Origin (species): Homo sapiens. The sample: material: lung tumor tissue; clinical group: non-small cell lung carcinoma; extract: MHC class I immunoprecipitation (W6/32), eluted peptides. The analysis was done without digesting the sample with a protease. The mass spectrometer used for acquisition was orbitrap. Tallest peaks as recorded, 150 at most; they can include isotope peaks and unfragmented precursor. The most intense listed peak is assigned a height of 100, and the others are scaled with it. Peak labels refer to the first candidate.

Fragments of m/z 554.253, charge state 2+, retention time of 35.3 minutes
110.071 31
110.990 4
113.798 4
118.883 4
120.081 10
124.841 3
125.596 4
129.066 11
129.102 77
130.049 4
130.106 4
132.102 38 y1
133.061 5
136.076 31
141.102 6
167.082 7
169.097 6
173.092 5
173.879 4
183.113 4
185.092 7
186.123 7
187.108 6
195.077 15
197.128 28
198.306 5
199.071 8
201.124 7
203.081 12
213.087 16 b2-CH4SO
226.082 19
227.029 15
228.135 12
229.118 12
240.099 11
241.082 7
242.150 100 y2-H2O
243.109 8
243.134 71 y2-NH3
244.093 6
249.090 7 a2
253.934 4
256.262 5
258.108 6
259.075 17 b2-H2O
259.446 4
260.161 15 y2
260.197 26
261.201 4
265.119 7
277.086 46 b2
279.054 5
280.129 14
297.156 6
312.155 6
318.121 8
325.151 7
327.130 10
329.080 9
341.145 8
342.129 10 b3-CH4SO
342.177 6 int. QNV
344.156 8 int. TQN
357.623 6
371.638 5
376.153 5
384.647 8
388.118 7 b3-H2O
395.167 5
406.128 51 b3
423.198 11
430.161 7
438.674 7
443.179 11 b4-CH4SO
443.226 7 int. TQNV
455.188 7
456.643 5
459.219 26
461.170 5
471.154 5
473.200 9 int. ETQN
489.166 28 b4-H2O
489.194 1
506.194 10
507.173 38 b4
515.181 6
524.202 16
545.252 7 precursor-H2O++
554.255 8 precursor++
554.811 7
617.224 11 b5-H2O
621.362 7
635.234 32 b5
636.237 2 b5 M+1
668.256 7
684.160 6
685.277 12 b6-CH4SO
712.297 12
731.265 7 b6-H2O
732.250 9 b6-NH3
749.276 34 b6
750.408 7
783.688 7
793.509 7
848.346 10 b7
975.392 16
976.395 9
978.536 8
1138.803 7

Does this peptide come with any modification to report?
Yes, the peptide has oxidation on M1.

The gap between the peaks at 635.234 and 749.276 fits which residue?
With a residue mass of 114.043, asparagine (N) matches the gap of 114.042.

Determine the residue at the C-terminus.
Leucine or isoleucine, written L/I.

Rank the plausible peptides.
M[Oxidation]EETQNVQL
Estimated probability: 99%

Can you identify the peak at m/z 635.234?
The peak at m/z 635.234 is the ion b5, which here means the first 5 residues (MEETQ), charge 1+.